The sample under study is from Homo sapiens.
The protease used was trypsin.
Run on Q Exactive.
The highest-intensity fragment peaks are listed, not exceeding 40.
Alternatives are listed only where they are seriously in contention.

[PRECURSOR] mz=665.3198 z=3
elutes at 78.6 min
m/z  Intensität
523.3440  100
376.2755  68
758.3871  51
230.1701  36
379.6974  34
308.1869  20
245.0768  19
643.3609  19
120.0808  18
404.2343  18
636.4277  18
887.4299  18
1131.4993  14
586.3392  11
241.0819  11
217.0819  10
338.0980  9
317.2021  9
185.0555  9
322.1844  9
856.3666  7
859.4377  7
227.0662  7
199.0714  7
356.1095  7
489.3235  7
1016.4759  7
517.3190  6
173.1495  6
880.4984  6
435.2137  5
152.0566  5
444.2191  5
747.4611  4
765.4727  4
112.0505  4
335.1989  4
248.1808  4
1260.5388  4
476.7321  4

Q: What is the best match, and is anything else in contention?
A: [TMT6plex]-SSLS[Phospho]GDEEDELFK[TMT6plex]
Chance of being right: 99%

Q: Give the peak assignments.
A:
y(2): 523.3440
y(1): 376.2755
b(6)-H3PO4: 758.3871
cleaved tag: 230.1701
int(DE): 245.0768
b(5)-H3PO4: 643.3609
immonium F: 120.0808
b(2): 404.2343
y(3): 636.4277
b(7)-H3PO4: 887.4299
b(9)-H3PO4: 1131.4993
b(4)-H3PO4: 586.3392
int(DE-CO): 217.0819
b(1): 317.2021
b(6): 856.3666
int(DE-H2O): 227.0662
a(3): 489.3235
b(8)-H3PO4: 1016.4759
b(3): 517.3190
y(5): 880.4984
y(4)-H2O: 747.4611
y(4): 765.4727
b(10)-H3PO4: 1260.5388